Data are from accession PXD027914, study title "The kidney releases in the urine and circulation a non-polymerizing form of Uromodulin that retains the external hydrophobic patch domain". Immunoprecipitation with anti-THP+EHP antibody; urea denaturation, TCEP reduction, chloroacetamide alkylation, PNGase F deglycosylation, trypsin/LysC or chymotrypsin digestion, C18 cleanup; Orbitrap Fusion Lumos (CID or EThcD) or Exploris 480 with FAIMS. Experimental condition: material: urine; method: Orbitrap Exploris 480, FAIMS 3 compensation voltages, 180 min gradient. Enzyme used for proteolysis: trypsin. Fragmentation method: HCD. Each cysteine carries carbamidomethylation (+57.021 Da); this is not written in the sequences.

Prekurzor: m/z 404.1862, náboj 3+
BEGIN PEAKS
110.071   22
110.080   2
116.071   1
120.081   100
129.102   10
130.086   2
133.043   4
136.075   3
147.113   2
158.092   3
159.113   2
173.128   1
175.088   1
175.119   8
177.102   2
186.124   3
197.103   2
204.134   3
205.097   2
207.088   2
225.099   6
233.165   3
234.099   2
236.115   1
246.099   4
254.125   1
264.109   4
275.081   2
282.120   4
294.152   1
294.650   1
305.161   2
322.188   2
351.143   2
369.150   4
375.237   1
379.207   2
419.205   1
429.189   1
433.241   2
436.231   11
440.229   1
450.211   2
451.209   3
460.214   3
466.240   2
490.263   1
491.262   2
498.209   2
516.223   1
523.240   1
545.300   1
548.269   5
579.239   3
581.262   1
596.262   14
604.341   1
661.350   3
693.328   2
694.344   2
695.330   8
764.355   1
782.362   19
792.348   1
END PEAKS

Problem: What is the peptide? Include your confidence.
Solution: FGSHSVCGGFR
How sure: 99%

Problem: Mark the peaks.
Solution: imm H 110.071 | imm F 120.081 | imm C(cam) 133.043 | y1-NH3 158.092 | y1 175.119 | a2 177.102 | SH-CO internal 197.103 | b2 205.097 | SH-H2O internal 207.088 | SH internal 225.099 | GSH-H2O internal 264.109 | CGG internal 275.081 | GSH internal 282.120 | y2-NH3 305.161 | y2 322.188 | GSHS internal 369.150 | y3 379.207 | y4-NH3 419.205 | b4 429.189 | y4 436.231 | y8-H2O 2+ 451.209 | y8 2+ 460.214 | b5-H2O 498.209 | b5 516.223 | y10-H2O 2+ 523.240 | y5-NH3 579.239 | y5 596.262 | y6 695.330 | y7-H2O 764.355 | y7 782.362

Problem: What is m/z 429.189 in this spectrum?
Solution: You are looking at b4 at m/z 429.189, which corresponds to the first 4 residues (FGSH), charge 1+.

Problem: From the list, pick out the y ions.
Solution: y1, y2, y3, y4, y5, y6, y7 and y8.

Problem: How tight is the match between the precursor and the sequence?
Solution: theoretical_mz=404.1856; error=+1.5 ppm.

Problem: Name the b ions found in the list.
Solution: b2, b4 and b5.